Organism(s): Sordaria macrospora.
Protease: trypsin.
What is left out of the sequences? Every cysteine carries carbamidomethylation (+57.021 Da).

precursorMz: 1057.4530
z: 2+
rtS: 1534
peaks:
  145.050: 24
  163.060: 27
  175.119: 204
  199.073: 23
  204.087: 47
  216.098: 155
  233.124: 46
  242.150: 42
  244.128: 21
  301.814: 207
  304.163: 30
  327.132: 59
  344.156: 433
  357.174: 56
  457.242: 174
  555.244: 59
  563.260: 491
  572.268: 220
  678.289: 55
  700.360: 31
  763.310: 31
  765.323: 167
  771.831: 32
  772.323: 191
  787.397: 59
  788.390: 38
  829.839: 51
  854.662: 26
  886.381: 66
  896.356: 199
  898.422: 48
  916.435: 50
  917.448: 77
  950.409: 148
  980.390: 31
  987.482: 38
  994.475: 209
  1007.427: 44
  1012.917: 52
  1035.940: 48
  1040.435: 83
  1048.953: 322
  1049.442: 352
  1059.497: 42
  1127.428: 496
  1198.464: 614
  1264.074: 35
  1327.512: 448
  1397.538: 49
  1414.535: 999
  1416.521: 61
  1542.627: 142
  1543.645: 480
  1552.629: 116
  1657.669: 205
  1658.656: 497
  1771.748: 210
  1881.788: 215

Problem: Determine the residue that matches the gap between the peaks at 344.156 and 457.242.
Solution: It works out to 113.086, which fits leucine or isoleucine (L/I) (residue mass 113.084).

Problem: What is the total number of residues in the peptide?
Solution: Its length is 18 residues.

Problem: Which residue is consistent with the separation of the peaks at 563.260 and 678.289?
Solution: Taking the difference yields 115.029, in agreement with aspartate (D), residue mass 115.027.

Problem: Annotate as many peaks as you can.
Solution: 175.119 y1 +R | 304.163 y2 +E | 563.260 y4 +CV | 678.289 y5 +D | 765.323 y6 +S | 896.356 y7 +M | 1127.428 y9 +AC | 1198.464 y10 +A | 1327.512 y11 +E | 1414.535 y12 +S | 1542.627 y13 +K | 771.831 y13++ | 1657.669 y14 +D | 216.098 b2 +TN | 344.156 b3 +Q | 457.242 b4 +L | 572.268 b5 +D | 700.360 b6 +K | 787.397 b7 +S | 916.435 b8 +E | 987.482 b9 +A | 763.310 y13-NH3++ | 1881.788 y16-NH3 | 199.073 b2-NH3 | 327.132 b3-NH3 | 555.244 b5-NH3 | 898.422 b8-H2O | 1048.953 precursor-NH3++ | 242.150 QL internal | 244.128 DK internal

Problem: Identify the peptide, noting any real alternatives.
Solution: TNQLDKSEAACMSDCVER (0.99)

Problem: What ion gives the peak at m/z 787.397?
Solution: The peak at m/z 787.397 is the ion b7, which here means the first 7 residues (TNQLDKS), charge 1+.

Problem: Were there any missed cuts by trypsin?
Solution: 1 in total, after K6.

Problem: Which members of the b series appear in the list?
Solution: b2, b3, b4, b5, b6, b7, b8 and b9.

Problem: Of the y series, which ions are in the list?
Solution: y1, y2, y4, y5, y6, y7, y9, y10, y11, y12, y13 and y14.